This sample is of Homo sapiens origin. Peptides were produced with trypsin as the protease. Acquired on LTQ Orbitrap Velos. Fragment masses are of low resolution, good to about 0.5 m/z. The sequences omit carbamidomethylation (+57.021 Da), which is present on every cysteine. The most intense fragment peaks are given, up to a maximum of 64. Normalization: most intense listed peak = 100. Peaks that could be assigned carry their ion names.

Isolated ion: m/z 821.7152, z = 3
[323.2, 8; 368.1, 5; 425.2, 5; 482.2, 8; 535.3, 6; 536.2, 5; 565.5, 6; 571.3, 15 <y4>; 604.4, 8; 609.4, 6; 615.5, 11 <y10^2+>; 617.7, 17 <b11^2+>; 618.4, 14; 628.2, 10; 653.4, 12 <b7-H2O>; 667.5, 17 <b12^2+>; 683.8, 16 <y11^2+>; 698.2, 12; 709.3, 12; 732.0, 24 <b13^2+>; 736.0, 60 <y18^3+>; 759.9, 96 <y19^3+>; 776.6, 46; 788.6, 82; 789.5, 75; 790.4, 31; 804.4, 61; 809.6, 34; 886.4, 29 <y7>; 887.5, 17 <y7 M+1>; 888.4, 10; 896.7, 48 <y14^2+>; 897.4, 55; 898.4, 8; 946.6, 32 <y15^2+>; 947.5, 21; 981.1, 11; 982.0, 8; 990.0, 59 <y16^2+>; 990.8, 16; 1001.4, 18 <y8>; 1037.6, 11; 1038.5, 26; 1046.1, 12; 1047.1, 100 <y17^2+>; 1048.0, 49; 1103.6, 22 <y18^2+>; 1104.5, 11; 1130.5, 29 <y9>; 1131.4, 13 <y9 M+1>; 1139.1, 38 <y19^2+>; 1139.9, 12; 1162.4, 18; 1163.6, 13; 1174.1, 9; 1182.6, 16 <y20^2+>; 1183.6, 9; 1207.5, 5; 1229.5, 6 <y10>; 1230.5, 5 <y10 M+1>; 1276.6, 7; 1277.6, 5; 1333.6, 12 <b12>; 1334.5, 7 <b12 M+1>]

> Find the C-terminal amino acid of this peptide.
Residue: lysine (K).

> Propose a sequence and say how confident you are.
VSALNSVHCEHVEDEGESR[Label:13C(6)15N(4)]YK[Label:13C(6)15N(2)] (confidence 99%)

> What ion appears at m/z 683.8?
The ion observed at m/z 683.8 is y11^2+. It represents the last 11 residues (HVEDEGESRYK), charge 2+.